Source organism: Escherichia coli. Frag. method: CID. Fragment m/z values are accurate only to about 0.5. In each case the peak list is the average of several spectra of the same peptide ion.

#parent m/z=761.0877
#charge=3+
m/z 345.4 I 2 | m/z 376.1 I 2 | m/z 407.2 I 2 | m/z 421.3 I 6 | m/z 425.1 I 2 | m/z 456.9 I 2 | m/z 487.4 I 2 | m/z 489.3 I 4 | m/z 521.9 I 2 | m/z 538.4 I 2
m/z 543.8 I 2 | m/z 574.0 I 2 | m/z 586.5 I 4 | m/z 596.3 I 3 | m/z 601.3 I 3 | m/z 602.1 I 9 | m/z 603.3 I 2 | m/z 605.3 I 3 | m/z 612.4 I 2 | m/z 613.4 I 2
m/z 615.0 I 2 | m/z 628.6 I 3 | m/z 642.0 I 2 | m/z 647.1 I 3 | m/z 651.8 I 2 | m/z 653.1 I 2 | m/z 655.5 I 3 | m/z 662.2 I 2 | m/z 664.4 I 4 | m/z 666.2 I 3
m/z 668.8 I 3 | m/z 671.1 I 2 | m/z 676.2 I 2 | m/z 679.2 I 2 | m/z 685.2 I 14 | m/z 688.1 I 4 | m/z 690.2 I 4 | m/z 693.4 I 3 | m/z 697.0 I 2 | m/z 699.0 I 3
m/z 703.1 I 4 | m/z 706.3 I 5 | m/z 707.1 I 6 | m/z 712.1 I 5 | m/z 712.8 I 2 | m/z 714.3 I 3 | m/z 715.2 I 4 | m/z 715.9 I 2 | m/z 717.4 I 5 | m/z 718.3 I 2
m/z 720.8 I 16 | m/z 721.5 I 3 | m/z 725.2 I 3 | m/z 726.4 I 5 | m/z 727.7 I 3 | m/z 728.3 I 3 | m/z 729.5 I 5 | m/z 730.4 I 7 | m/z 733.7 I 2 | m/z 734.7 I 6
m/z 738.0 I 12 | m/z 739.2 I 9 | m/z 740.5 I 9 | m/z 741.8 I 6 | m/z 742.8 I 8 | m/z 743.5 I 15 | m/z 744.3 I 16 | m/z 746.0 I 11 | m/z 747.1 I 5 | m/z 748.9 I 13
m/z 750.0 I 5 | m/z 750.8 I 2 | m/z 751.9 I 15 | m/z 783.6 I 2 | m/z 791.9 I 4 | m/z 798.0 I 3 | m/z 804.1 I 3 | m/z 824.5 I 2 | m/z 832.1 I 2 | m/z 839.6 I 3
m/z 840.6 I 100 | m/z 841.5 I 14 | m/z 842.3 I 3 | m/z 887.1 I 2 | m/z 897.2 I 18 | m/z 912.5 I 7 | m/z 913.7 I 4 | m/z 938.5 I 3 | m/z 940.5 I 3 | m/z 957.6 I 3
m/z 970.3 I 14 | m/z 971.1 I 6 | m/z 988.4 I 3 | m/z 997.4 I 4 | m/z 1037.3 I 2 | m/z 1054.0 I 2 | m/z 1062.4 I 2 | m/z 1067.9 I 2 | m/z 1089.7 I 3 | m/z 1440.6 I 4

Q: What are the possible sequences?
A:
1. LDIM[+15.9949]LPGNRPFVAPSAVIQAR, 0.99

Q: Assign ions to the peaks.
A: [(840.6, "y16++"), (897.2, "y17++"), (720.8, "b13++"), (744.3, "y7"), (685.2, "y19+++ or b12++"), (970.3, "y18++"), (602.1, "b5"), (912.5, "y9"), (726.4, "y7-H2O"), (706.3, "y13++"), (489.3, "b4"), (1440.6, "b13"), (791.9, "y15++")]

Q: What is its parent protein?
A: Transposase InsG for insertion sequence element IS4 (insG, P03835), residues 76 to 96.